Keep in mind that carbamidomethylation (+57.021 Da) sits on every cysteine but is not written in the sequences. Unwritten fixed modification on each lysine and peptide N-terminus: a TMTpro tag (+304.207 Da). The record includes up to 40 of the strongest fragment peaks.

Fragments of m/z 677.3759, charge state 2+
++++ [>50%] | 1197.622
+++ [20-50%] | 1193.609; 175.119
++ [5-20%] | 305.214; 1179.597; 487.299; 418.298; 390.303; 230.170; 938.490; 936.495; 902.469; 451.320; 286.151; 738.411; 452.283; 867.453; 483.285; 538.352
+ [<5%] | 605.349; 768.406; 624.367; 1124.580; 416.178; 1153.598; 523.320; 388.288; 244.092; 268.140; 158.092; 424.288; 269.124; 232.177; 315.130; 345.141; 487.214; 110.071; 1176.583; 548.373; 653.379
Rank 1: FATNEAIQR
How sure: very high
Other possibilities: n/a
Molecular formula: C53[13C]7H97N15[15N]2O18
Theoretical neutral mass: 1352.7373 Da
Error: -0.0 ppm
Matched intensity: 34%
Bonds covered: 7 of 8
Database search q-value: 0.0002
Taxon: Mus musculus
Neutral mass: 1352.737 Da
Order not fixed by the main ion series: I7-Q8
Assignments: {"158.092": "y1-NH3", "175.119": "y1", "286.151": "y2-NH3", "305.214": "tag ion", "315.130": "int(NEA)", "345.141": "int(TNE)", "416.178": "int(ATNE)", "424.288": "a1", "452.283": "b1", "487.299": "y4", "523.320": "b2", "624.367": "b3", "738.411": "b4", "867.453": "b5", "902.469": "y8", "938.490": "b6"}

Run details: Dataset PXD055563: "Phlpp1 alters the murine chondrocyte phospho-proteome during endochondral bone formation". Sample: Mus musculus. Recorded for this sample: material: chondrocytes; extract: total protein (unenriched); fraction: 03. The enzyme used for digestion was trypsin. Instrument: Orbitrap Fusion Lumos.